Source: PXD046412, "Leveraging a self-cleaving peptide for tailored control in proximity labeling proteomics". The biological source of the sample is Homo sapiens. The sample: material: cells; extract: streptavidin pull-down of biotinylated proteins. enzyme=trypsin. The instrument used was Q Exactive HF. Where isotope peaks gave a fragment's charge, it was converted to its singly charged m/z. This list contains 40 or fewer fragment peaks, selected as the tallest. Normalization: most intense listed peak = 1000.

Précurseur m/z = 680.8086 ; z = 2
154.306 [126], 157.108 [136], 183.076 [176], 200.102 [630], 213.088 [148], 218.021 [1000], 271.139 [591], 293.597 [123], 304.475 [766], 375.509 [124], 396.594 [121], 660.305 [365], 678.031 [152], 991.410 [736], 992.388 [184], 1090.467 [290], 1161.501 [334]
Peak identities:
660.305  y7
991.410  y10
1090.467  y11
1161.501  y12
200.102  b2
271.139  b3
157.108  y1-H2O
183.076  b2-NH3
Match: AQAVSEDAGGNEGR (90%)
Precursor mass error: +0.9 ppm
Explained intensity: 54%
Bonds covered: 4 of 13
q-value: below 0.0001
Protein: Eukaryotic translation initiation factor 3 subunit B (EIF3B, P55884)
Protein positions: 121-134
Precursor neutral mass: 1359.603 Da